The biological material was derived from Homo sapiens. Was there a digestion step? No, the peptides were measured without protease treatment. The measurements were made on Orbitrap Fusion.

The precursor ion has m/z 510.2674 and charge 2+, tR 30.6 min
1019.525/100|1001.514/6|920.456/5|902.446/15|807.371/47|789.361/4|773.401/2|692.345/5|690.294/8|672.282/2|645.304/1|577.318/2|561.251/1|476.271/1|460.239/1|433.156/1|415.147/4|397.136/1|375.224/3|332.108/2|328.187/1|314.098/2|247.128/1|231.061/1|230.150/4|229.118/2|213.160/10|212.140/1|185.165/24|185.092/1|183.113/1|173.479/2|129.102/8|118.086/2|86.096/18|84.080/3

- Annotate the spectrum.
  y1 = 118.086, y2 = 247.128, y3 = 375.224, y4 = 476.271, y5 = 577.318, y6 = 692.345, y7 = 807.371, y8 = 920.456, b2 = 213.160, b3 = 328.187, b6 = 645.304, b7 = 773.401, b8 = 902.446, y2-H2O = 229.118, y7-H2O = 789.361, a2 = 185.165, parent = 1019.525, internal-TK-H2O = 212.140, internal-TK = 230.150, internal-DD = 231.061, internal-DDT-H2O = 314.098, internal-DDT = 332.108, internal-DDTT = 433.156, internal-TTKE = 460.239, Imm-K-NH3 = 84.080, Imm-L/I = 86.096

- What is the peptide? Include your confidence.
  VIDDTTKEV, probability 99%

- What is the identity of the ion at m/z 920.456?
  m/z 920.456: y8, the last 8 residues (IDDTTKEV), charge 1+.